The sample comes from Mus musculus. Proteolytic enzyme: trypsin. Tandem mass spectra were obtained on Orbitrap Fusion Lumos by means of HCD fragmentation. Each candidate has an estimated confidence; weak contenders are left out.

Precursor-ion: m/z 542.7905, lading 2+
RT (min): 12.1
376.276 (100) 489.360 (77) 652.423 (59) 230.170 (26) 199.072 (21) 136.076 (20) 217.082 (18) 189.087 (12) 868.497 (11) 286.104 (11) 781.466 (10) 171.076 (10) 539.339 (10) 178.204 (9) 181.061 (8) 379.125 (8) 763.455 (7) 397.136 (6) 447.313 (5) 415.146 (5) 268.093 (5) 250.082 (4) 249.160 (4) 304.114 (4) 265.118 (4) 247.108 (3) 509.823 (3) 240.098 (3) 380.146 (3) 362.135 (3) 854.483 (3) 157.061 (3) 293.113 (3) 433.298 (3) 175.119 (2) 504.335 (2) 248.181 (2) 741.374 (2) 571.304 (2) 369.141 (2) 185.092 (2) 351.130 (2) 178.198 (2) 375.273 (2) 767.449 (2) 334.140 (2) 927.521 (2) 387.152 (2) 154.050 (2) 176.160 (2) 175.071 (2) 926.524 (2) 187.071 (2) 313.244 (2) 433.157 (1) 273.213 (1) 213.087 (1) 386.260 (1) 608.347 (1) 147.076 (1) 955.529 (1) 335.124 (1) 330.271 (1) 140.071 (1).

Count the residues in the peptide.
Number of residues: 7.

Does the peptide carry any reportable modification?
Yes, it carries a TMT 6/10/11-plex tag on K7.

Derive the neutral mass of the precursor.
1083.566 Da, i.e. (m/z − 1.00728) × 2.

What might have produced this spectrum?
ESSEYLK(+229.16)
Confidence in the match: 99%
Alternatives: -

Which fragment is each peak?
376.276	y1
489.360	y2
652.423	y3
781.466	y4
868.497	y5
955.529	y6
217.082	b2
304.114	b3
433.157	b4
763.455	y4-18
199.072	b2-18
286.104	b3-18
415.146	b4-18
189.087	a2
147.076	internal SS-28
157.061	internal SS-18
175.071	internal SS
265.118	internal EY-28
293.113	internal EY
362.135	internal SEY-18
380.146	internal SEY
136.076	imm(Y)
230.170	cleaved tag

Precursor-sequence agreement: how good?
Expected m/z 542.7898; deviation +1.2 ppm.

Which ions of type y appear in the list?
y1, y2, y3, y4, y5 and y6.

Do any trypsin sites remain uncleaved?
It has none.

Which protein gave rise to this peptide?
Clustered mitochondria protein homolog (Cluh, Q5SW19), residues 1191 to 1197.